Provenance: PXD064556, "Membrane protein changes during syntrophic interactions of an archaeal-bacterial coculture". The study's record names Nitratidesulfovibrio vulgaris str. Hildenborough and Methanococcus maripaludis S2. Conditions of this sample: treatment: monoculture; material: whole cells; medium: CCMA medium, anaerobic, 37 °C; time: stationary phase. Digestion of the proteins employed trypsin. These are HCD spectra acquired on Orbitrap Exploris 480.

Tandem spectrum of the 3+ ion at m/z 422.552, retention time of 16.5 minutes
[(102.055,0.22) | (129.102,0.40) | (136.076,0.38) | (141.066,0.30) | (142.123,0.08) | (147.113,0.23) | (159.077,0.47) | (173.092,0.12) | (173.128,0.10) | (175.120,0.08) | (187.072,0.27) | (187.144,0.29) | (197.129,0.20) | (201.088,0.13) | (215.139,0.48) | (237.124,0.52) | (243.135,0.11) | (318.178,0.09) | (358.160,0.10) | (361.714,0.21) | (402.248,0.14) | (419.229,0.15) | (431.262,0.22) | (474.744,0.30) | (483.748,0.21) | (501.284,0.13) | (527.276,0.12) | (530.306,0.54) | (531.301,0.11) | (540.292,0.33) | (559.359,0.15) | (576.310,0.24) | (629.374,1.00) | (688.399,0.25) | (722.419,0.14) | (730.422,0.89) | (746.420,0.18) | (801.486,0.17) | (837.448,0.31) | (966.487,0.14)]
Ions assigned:
ion	m/z
a2	159.077
y1-H2O	129.102
imm. Y	136.076
y9^2+	540.292
y7	837.448
b2	187.072
y1	147.113
y4	431.262
imm. E	102.055
y8^2+	483.748
y6^2+	361.714
y5	559.359
y7^2+	419.229
y6	722.419
y8	966.487
int(LED)	358.160
y3	318.178
Rank 1: GELEDYKLNGK [confident]
Molecular formula: C55H88N14O20
Calculated mass: 1264.6299 Da
Explained intensity: 38%
Backbone bonds with an ion: 8 of 10
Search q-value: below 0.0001
Protein match: Transcriptional regulator (MMP1213, Q6LXY1)
Position in protein: 41-51
Organism: Methanococcus maripaludis